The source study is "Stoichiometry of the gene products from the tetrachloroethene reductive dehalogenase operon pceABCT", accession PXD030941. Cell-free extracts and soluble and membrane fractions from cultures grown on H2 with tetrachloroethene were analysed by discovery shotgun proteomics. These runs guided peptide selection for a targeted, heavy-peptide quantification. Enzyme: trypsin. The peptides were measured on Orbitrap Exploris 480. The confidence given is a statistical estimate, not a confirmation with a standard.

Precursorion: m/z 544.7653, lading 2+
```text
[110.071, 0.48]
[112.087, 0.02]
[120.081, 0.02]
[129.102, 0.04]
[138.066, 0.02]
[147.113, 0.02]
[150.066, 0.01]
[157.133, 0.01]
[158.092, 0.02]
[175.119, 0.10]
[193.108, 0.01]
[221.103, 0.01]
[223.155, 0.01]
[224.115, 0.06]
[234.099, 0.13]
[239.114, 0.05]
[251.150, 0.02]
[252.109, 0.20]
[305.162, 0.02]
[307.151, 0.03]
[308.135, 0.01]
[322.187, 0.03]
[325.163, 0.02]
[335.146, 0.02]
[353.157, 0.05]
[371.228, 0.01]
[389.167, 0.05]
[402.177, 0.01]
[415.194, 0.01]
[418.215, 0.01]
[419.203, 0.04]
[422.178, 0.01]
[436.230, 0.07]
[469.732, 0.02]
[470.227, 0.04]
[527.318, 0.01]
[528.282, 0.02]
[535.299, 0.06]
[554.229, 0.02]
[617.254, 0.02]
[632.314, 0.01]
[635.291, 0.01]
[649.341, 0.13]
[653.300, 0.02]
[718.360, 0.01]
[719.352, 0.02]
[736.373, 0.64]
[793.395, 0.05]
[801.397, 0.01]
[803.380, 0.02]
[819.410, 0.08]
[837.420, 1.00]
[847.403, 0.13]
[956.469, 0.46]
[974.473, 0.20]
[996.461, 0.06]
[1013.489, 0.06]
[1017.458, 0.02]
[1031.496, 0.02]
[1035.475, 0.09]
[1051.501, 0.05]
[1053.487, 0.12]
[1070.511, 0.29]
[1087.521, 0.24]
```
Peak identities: 175.119 -> y1 +R | 322.187 -> y2 +F | 436.230 -> y3 +N | 535.299 -> y4 +V | 649.341 -> y5 +N | 736.373 -> y6 +S | 837.420 -> y7 +T | 974.473 -> y8 +H | 1031.496 -> y9 +G | 252.109 -> b3 +GGH | 353.157 -> b4 +T | 554.229 -> b6 +SN | 653.300 -> b7 +V | 158.092 -> y1-NH3 | 305.162 -> y2-NH3 | 419.203 -> y3-NH3 | 632.314 -> y5-NH3 | 718.360 -> y6-H2O | 719.352 -> y6-NH3 | 819.410 -> y7-H2O | 956.469 -> y8-H2O | 1013.489 -> y9-H2O | 234.099 -> b3-H2O | 335.146 -> b4-H2O | 422.178 -> b5-H2O | 635.291 -> b7-H2O | 224.115 -> a3 | 325.163 -> a4 | 221.103 -> int HT-H2O | 239.114 -> int HT | 415.194 -> int SNVN | 110.071 -> Imm-H | 112.087 -> Imm-R-NH3 | 120.081 -> Imm-F
Candidate: GGHTSNVNFR (near certain, 99%)
Chemical formula: C45H69N17O15 | Bonds covered: 9 of 9 | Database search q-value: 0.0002 | Precursor neutral mass: 1087.516 Da | Termini: one end was not made by the enzyme | Residues whose order the peaks leave open: none